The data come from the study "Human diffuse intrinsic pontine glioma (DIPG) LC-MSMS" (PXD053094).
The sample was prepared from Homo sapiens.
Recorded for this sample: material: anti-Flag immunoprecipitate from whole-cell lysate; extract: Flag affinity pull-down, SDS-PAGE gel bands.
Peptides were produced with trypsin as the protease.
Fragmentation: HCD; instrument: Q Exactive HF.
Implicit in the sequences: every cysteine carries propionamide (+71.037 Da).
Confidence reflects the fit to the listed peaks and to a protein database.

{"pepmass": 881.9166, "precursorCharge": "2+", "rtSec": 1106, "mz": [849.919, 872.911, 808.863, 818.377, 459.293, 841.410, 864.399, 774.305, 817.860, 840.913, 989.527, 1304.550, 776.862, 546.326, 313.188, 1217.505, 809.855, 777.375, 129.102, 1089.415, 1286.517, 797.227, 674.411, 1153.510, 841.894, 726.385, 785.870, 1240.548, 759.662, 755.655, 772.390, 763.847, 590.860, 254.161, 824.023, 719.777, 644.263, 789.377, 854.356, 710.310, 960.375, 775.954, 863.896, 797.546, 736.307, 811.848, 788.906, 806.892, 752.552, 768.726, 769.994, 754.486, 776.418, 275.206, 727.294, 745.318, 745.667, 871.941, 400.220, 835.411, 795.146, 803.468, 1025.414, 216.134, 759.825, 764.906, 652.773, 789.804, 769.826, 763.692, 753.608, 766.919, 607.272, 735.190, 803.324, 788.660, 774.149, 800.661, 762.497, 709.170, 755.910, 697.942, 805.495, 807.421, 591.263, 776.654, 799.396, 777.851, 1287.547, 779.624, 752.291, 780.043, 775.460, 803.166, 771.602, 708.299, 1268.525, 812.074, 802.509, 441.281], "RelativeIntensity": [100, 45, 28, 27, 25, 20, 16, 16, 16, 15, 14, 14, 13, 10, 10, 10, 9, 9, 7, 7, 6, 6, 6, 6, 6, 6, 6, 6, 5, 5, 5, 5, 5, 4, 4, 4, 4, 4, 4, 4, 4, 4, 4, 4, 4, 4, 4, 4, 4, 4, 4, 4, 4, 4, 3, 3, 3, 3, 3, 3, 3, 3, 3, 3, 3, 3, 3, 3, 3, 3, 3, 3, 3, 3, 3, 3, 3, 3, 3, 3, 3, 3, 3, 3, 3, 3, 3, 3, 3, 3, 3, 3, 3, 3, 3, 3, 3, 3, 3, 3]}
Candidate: RPM(ox)EEDGEEKSPSKK - 99%
Molecular formula: C71H119N21O29S
Theoretical neutral mass: 1761.8203 Da
Error: -1.0 ppm
Protein: Interleukin enhancer-binding factor 3 (ILF3, Q12906)
Species: Homo sapiens
Observed mass: 1761.819 Da
Order not shown by the fragments: R1-P2, M3-D6, G7-E8, P12-S13
Labelled peaks: y2 (275.206); y4 (459.293); y5 (546.326); y6 (674.411); y7 (803.468); y9 (989.527); b2 (254.161); b6 (774.305); b8 (960.375); b9 (1089.415); b10 (1217.505); b11 (1304.550); b11++ (652.773); b14++ (808.863); y1-H2O (129.102); y4-H2O (441.281); b6-CH4SO (710.310); b9-CH4SO (1025.414); b10-CH4SO (1153.510); b11-CH4SO (1240.548); b11-H2O (1286.517); b11-NH3++ (644.263); b13-NH3++ (736.307); parent-CH4SO++ (849.919); parent-H2O++ (872.911); int KSP (313.188); int KSPS (400.220)